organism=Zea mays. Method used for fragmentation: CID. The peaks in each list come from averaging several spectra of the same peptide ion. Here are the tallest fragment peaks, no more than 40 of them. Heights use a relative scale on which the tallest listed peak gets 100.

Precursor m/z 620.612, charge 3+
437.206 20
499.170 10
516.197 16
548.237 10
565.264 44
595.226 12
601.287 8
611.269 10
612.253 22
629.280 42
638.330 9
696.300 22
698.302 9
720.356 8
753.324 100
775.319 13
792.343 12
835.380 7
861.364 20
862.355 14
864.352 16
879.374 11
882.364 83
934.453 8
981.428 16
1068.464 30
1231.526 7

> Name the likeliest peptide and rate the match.
SAENNLYSVEGMQFDR
Chance of being right: 0.99
Competing matches: n/a

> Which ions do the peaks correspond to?
437.21 → y3
499.17 → b5-NH3
516.20 → b5
548.24 → y4-NH3
565.26 → y4
601.29 → a6
611.27 → b6-H2O
612.25 → b6-NH3
629.28 → b6
696.30 → y5
753.32 → y6
775.32 → b7-NH3
792.34 → b7
861.36 → b8-H2O
862.36 → b8-NH3
864.35 → y7-H2O
879.37 → b8
882.36 → y7
981.43 → y8
1068.46 → y9
1231.53 → y10